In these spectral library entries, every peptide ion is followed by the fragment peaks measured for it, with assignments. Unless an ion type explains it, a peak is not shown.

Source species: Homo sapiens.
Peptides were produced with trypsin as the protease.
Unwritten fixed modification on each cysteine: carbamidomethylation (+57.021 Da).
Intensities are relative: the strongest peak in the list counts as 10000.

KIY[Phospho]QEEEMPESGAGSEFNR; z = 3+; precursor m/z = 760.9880
436.1842; 659 [b6++]
436.2275; 274 [y3]
442.1949; 361 [internal-PESGA]
500.7040; 332 [b7++]
566.2253; 385 [b8++]
566.7587; 422 [y11-H2O++]
613.2777; 315 [b4]
652.2989; 359 [y5]
670.7697; 383 [b10-NH3++]
679.2655; 298 [b10++]
709.3219; 1813 [y6]
714.2846; 315 [b11-NH3++]
722.7880; 443 [b11++]
742.2922; 296 [b12-H2O++]
780.3536; 342 [y7]
786.8248; 502 [b13++]
837.3876; 1953 [y8]
871.3708; 298 [b6]
924.4205; 533 [y9]
1000.3964; 2389 [b7]
1114.4305; 286 [b8-NH3]
1131.4402; 5400 [b8]
1150.5118; 10000 [y11]
Assignment confidence: high